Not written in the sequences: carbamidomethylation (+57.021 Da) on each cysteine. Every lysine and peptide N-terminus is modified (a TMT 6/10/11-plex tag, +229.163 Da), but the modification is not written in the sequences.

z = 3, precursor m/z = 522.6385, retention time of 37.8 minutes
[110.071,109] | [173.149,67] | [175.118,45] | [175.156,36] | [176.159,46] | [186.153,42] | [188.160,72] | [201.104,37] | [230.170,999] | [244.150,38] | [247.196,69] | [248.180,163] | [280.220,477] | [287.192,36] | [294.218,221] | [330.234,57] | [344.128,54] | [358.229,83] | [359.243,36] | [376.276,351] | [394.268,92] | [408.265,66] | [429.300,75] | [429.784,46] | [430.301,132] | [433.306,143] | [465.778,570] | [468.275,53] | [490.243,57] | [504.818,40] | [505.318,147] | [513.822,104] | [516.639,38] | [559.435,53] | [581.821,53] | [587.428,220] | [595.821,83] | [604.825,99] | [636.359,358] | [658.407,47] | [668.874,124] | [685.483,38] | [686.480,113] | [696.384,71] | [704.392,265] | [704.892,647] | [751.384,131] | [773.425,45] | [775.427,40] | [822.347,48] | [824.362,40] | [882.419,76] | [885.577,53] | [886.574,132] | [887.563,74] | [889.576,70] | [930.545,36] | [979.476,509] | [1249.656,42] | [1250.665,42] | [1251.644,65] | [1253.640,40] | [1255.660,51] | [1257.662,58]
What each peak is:
376.276  y1
505.318  y2
636.359  y3
751.384  y4
882.419  y5
979.476  y6
490.243  y6^2
587.428  b1
294.218  b1^2
408.265  b3^2
930.545  b4
465.778  b4^2
595.821  b6^2
559.435  a1
516.639  prec-H2O^3
344.128  int(PMD)
230.170  cleaved tag
Top candidate: KPMDMEK [high, 99%]
Mods: only the fixed ones | Elemental formula: C60[13C]12H123N12[15N]3O18S2 | Monoisotopic mass: 1564.8926 Da | Precursor mass error: +0.7 ppm | Intensity explained: 48% | Bond coverage: 6 of 6 | Stretches of unproven order: none

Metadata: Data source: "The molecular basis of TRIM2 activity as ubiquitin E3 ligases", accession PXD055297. Organisms in this study: Homo sapiens and Mus musculus. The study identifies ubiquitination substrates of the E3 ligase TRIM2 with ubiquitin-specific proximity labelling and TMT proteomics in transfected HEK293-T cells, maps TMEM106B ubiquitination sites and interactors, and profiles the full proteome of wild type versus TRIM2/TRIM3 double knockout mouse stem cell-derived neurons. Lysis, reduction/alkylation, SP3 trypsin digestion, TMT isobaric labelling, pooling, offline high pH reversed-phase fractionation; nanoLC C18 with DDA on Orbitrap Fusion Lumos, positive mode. Sample details: method: TMT isobaric labelling, high pH reversed-phase fractionation, nanoLC-MS/MS DDA; fraction: fraction 3. The protease used was trypsin. Fragmentation technique: HCD.